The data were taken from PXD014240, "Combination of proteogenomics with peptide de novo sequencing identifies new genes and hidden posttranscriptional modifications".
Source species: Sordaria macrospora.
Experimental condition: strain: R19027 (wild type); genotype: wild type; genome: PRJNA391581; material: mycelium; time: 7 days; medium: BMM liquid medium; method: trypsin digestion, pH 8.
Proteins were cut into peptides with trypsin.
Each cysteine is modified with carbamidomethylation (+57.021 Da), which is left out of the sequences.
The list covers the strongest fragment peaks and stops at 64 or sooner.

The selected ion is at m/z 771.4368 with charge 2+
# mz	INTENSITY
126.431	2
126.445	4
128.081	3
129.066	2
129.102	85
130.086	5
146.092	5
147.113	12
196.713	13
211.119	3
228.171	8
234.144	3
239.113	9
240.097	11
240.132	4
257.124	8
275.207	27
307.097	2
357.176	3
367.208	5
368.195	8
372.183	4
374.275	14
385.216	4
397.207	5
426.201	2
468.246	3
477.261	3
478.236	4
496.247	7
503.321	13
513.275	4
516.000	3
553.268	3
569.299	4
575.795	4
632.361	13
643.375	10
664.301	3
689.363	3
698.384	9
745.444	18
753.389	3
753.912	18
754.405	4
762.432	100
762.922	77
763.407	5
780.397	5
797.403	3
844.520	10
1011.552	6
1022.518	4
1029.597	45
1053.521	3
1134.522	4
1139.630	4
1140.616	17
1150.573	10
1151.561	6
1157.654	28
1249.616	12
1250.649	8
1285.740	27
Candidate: QQKQGQVLEEVKK - 0.99
Modifications: none
Theoretical neutral mass: 1540.8573 Da
Precursor error: +1.1 ppm
Explained intensity: 82%
Backbone bonds with an ion: 10 of 12
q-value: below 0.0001
Protein: 40S ribosomal protein S8 (SMACR_06264, A0A8S8ZEW7)
Location: 126-138
Species: Sordaria macrospora
Observed mass: 1540.859 Da
Stretches of unproven order: G5-Q6
Ion assignments:
y1-18 129.102
y1-17 130.086
y1 147.113
internal-VK 228.171
b2-18 239.113
b2-17 240.097
b2 257.124
y2 275.207
b3-18 367.208
b3-17 368.195
y3 374.275
b3 385.216
b4-17 496.247
y4 503.321
b4 513.275
b5-17 553.268
b10-18^2 575.795
y5 632.361
y11^2 643.375
b12^2 698.384
y6 745.444
p-18^2 762.432
p-17^2 762.922
b7-17 780.397
y7 844.520
b9-17 1022.518
y9 1029.597
y10-18 1139.630
y10-17 1140.616
b10-18 1150.573
b10-17 1151.561
y10 1157.654
b11-17 1250.649
y11 1285.740